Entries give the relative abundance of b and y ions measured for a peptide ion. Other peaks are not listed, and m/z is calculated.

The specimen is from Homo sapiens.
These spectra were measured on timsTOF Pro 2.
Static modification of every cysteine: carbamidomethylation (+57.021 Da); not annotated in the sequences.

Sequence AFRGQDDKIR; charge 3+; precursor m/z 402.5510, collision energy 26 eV
- 266.166=58 "y4²⁺"
- 288.203=100 "y2"
- 375.214=16 "b3"
- 416.220=55 "y7²⁺"
- 416.298=84 "y3"
- 432.235=58 "b4"
- 494.270=27 "y8²⁺"
- 531.325=26 "y4"
- 560.294=23 "b5"
- 567.804=97 "y9²⁺"
- 646.352=94 "y5"
- 675.321=65 "b6"
- 790.348=24 "b7"
- 831.432=22 "y7"

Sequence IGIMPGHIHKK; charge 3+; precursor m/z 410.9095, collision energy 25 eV
- 275.208=33 "y2"
- 331.708=100 "y5²⁺"
- 408.746=76 "y7²⁺"
- 412.267=17 "y3"
- 474.266=59 "y8²⁺"
- 512.290=53 "b5"
- 525.351=76 "y4"
- 662.410=31 "y5"
- 719.431=14 "y6"
- 816.484=57 "y7"
- 947.524=14 "y8"

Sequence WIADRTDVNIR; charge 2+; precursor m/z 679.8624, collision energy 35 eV
- 288.203=23 "y2"
- 486.235=84 "b4"
- 501.314=100 "y4"
- 717.389=34 "y6"
- 858.410=63 "b7"
- 957.479=16 "b8"
- 1071.522=16 "b9"
- 1184.606=73 "b10"

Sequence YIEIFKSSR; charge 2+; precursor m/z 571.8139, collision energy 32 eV
- 262.151=24 "y2"
- 277.155=14 "b2"
- 349.183=24 "y3"
- 406.197=46 "b3"
- 477.278=94 "y4"
- 519.281=12 "b4"
- 624.346=100 "y5"
- 737.430=41 "y6"
- 866.473=78 "y7"
- 979.557=10 "y8"